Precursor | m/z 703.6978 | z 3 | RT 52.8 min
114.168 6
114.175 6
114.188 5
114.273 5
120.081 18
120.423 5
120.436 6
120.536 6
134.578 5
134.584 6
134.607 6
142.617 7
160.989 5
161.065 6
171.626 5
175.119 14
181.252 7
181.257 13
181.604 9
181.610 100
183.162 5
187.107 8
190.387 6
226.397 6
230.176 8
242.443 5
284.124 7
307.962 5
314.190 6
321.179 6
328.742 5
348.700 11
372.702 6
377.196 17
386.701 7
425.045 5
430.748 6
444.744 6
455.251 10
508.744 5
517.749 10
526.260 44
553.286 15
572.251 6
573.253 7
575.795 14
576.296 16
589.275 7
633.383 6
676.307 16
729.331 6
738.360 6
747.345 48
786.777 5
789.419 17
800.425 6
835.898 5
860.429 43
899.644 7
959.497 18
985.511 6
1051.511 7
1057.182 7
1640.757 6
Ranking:
1) K(tmt)GEMNFDVVIASPDAMR - highly likely
2) (tmt)-KGEMNFDVVIASPDAMR - less likely
Localization is not certain.
Monoisotopic mass: 2108.0597 Da | Backbone bonds with an ion: 9 of 16 | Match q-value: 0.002 | Protein: Large ribosomal subunit protein uL1 (rplA, P0A7L2) | Organism: Escherichia coli | Neutral mass: 2108.072 Da | Order taken from the database: K1-N5, F6-D7, P13-D14, A15-M16
Peak labels (first sequence): 747.35 [y7], 526.26 [b7^2], 860.43 [y8], 120.08 [imm. F], 959.50 [y9], 789.42 [b5], 377.20 [y3], 576.30 [b8^2 M+1], 676.31 [y6], 575.80 [b8^2], 175.12 [y1], 517.75 [b7-17^2], 1051.51 [b7], 589.28 [y5], 284.12 [int. PDA], 572.25 [y5-17], 800.43 [b13-18^2], 729.33 [y7-18]

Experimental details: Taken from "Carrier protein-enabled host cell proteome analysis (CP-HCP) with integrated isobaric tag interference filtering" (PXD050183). Organism: Escherichia coli. Experimental condition: strain: DH5-alpha; material: cell lysate digest; medium: LB broth. Cleavage enzyme: trypsin. The instrument in this experiment was Orbitrap Fusion; ions were fragmented by HCD.